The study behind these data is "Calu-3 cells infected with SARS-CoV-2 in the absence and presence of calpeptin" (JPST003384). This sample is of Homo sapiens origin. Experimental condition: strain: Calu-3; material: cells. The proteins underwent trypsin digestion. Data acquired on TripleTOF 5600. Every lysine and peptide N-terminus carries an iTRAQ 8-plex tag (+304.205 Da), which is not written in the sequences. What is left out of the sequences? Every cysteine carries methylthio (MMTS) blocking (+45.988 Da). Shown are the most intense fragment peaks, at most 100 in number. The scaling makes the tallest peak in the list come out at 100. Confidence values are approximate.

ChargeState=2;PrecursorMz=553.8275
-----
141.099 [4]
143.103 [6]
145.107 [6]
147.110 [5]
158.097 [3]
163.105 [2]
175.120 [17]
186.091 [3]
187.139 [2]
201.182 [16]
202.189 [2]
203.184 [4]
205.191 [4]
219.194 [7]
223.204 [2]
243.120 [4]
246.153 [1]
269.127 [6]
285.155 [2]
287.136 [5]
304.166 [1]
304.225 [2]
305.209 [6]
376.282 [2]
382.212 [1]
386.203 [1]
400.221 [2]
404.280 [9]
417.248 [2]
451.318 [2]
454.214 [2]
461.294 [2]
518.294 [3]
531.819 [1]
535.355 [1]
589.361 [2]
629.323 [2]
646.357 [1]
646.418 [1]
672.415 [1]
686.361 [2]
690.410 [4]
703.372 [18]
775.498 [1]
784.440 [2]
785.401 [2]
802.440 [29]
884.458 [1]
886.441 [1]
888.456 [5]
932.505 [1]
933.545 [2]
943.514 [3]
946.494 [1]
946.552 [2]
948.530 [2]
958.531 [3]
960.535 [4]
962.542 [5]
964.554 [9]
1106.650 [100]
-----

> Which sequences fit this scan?
1) VGQTIER (confidence 99%)

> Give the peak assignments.
y1: 175.120
y2: 304.166
y3: 417.248
y4: 518.294
y5: 646.357
y6: 703.372
b1: 404.280
b2: 461.294
b3: 589.361
b4: 690.410
y2-NH3: 287.136
y3-NH3: 400.221
y5-NH3: 629.323
a1: 376.282
parent: 1106.650